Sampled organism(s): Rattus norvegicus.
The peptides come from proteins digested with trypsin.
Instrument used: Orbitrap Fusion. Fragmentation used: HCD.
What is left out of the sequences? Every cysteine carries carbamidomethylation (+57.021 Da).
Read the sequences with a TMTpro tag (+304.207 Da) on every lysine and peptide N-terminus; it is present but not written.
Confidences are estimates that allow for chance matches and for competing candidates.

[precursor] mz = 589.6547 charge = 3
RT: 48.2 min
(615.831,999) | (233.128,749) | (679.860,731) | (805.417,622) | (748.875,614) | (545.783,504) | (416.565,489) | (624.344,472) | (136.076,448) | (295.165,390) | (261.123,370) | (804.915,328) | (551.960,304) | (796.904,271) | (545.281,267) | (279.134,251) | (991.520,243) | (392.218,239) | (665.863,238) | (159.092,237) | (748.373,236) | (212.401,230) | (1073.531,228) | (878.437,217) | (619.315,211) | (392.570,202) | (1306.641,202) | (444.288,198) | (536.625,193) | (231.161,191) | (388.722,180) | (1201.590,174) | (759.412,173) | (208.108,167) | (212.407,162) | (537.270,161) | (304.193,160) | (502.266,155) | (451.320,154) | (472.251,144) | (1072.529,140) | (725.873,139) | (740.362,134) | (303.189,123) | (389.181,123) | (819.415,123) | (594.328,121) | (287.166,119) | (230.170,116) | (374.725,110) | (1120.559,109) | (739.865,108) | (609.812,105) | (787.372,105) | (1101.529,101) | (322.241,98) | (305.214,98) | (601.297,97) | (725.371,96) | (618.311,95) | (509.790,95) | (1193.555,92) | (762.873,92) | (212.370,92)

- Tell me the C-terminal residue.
  Leucine or isoleucine (L/I).

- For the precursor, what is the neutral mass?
  M = (m/z − 1.00728) × 3 = 1765.942 Da.

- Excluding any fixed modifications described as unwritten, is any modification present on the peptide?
  Modifications to report: none.

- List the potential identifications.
  RWELSRDQPYL - 0.99

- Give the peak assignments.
  295.165	y2+
392.218	y3+
878.437	y7+
991.520	y8+
1120.559	y9+
1306.641	y10+
231.161	b1++
388.722	b3++
624.344	b7++
502.266	y4-H2O+
759.412	b3-NH3+
615.831	b7-NH3++
679.860	b8-NH3++
389.181	internal QPY
472.251	internal LSRD
136.076	Y immonium
159.092	W immonium
305.214	intact tag

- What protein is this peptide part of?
  NADH dehydrogenase [ubiquinone] 1 alpha subcomplex subunit 7 (Ndufa7, F7FE81), residues 102 to 112 (not unique: other genes encoding it, 1).